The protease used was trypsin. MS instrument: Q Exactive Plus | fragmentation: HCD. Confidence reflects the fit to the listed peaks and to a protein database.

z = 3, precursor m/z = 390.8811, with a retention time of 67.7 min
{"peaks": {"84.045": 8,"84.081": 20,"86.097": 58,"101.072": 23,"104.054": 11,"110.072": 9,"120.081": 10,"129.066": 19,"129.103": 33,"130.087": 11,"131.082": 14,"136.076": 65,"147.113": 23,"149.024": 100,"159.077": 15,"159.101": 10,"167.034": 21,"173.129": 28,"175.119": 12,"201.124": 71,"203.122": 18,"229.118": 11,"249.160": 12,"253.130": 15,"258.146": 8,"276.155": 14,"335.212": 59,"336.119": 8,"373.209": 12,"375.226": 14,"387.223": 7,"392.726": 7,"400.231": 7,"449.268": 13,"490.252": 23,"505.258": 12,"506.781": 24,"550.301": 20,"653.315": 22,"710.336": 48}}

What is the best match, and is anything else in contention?
ASDLDIRPQR [0.99]

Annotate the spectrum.
84.045 [imm Q-NH3], 86.097 [imm L/I], 101.072 [imm Q], 131.082 [a2], 159.077 [b2], 175.119 [y1], 335.212 [y5++], 392.726 [y6++], 400.231 [y3], 449.268 [y7++], 490.252 [b9-NH3++], 506.781 [y8++], 550.301 [y9++]

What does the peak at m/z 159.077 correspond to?
At m/z 159.077 the ion is b2, which denotes the first 2 residues (AS), charge 1+.